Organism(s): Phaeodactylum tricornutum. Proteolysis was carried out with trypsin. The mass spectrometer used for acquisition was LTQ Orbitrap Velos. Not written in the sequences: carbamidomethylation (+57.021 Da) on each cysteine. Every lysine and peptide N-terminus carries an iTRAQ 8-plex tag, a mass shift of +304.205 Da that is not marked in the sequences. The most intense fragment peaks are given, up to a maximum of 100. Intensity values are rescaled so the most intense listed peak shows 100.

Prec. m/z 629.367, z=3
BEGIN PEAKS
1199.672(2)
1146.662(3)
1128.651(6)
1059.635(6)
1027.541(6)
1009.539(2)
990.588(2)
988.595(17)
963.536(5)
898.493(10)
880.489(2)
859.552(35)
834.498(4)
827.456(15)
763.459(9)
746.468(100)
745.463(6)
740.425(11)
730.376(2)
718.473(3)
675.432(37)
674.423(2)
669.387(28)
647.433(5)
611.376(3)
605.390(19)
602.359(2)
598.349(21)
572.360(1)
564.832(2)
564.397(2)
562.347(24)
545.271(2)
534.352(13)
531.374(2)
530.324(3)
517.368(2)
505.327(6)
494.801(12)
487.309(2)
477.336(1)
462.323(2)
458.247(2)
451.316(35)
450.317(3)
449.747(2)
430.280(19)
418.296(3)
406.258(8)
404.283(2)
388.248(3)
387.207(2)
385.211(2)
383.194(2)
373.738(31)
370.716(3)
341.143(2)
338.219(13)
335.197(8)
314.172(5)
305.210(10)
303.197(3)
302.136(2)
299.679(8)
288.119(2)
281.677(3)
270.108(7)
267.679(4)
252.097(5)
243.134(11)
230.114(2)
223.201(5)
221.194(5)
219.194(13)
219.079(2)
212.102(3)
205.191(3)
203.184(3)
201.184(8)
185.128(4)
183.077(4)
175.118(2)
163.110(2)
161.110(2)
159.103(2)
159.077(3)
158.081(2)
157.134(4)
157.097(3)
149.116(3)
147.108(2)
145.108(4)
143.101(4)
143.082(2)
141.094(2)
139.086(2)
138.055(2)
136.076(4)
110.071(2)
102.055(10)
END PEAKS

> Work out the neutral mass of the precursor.
Result 1885.079 Da; calc: (m/z − 1.00728) × 3.

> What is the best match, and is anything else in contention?
TVGLAIEASAAM(+15.99)K
Confidence: near certain

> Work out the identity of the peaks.
y1+ 451.32, y2+ 598.35, y2++ 299.68, y3+ 669.39, y3++ 335.20, y4+ 740.43, y4++ 370.72, y5+ 827.46, y6+ 898.49, y6++ 449.75, y7+ 1027.54, b1+ 406.26, b2+ 505.33, b3+ 562.35, b4+ 675.43, b5+ 746.47, b6+ 859.55, b7+ 988.60, b8+ 1059.64, b9+ 1146.66, y2-CH4SO++ 267.68, y3-CH4SO+ 605.39, y3-CH4SO++ 303.20, y5-CH4SO+ 763.46, y6-CH4SO+ 834.50, y6-H2O+ 880.49, y7-CH4SO+ 963.54, b9-H2O+ 1128.65, a2+ 477.34, a3+ 534.35, a4+ 647.43, a5+ 718.47, AA internal 143.08, VG internal 157.10, LA-CO internal 157.13, AS internal 159.08, LA internal 185.13, ASA-H2O internal 212.10, AM(+15.99) internal 219.08, ASA internal 230.11, IE internal 243.13, EAS-H2O internal 270.11, EAS internal 288.12, AIE internal 314.17, imm. E 102.06, cleaved tag 305.21

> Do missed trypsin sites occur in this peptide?
Missed sites: 0.

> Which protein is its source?
Pyruvate dehydrogenase E1 component subunit beta (PTTT1_LOCUS12162, A0A8J9T1Q3), residues 221 to 233.

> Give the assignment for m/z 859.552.
That's b6+ at m/z 859.552, in other words the first 6 residues (TVGLAI), charge 1+.

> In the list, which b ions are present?
b1, b2, b3, b4, b5, b6, b7, b8 and b9.